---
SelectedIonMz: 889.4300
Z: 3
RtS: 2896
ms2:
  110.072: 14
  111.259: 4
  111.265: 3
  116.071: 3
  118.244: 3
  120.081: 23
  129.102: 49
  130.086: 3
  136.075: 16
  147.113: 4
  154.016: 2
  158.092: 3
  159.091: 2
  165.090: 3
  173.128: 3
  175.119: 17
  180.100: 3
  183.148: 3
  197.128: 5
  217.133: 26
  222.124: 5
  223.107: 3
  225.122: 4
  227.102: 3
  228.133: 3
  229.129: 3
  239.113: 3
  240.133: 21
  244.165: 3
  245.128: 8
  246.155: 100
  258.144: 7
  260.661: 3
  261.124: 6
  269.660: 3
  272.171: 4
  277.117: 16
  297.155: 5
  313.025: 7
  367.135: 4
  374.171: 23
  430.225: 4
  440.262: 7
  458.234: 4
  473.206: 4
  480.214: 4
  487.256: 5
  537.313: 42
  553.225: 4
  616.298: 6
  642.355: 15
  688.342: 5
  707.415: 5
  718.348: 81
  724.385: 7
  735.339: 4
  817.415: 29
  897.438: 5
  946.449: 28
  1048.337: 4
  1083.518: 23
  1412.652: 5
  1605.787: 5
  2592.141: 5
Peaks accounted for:
175.119 → y1+
246.155 → y2+
458.234 → y4+
718.348 → y6+
817.415 → y7+
946.449 → y8+
1083.518 → y9+
258.144 → b2+
158.092 → y1-NH3+
229.129 → y2-NH3+
240.133 → b2-H2O+
197.128 → int. VP
217.133 → int. PF-CO
227.102 → int. EP
245.128 → int. PF
261.124 → int. PY
277.117 → int. FE
374.171 → int. EPF
487.256 → int. PFEL
616.298 → int. PFELE
110.072 → imm(H)
120.081 → imm(F)
136.075 → imm(Y)
Candidates:
  KEPFELEAFYTN(deam)LHEVPYPDAR - 85%
Chemical formula: C124H176N28O38
Precursor error: -0.7 ppm
Backbone bonds with an ion: 8 of 21
Source protein: Heat shock 70 kDa protein 4L (HSPA4L, O95757)
Protein positions: 437-458
Organism: Homo sapiens
Order not shown by the fragments: K1-E2, P3-L13, P17-Y18, P19-D20

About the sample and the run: Sampled organism(s): Homo sapiens. Digestion of the proteins employed trypsin. The experiment used HCD for fragmentation.